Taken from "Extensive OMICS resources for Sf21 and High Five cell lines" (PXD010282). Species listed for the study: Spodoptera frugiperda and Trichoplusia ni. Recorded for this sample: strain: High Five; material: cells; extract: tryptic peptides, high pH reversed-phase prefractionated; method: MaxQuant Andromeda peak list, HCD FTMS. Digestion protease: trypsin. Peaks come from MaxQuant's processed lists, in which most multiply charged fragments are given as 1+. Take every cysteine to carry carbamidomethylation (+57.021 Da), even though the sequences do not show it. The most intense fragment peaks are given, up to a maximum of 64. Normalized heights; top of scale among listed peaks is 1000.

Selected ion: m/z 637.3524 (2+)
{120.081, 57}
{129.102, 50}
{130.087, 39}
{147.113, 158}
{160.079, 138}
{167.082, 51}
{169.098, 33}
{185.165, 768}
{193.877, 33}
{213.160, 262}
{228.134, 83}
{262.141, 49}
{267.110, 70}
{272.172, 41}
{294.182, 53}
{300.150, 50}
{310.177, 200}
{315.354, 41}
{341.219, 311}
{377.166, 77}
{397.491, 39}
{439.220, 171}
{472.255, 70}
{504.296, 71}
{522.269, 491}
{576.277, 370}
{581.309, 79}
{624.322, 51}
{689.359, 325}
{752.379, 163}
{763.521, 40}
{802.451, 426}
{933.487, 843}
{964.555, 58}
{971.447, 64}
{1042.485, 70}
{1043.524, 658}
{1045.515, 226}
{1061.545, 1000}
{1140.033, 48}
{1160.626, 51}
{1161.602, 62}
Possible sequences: {"LVQMILHEYK": "very high, 99%"}
Modifications: none | Calculated monoisotopic mass: 1272.6900 Da | Precursor error: +0.2 ppm | Bonds covered: 9 of 9 | Protein match: Developmentally-regulated GTP-binding protein 2 (LOC113494735, A0A7E5VL06) | Location: 202-211
Peak annotations:
y1 +K 147.11
y2 +Y 310.18
y3 +E 439.22
y4 +H 576.28
y5 +L 689.36
y6 +I 802.45
y7 +M 933.49
y8 +Q 1061.55
y9 +V 1160.63
b2 +LV 213.16
b3 +Q 341.22
b4 +M 472.26
y1-H2O 129.10
y1-NH3 130.09
y8-H2O 1043.52
y8-H2O(2+) 522.27
a2 185.17
int(VQ) 228.13
int(HE) 267.11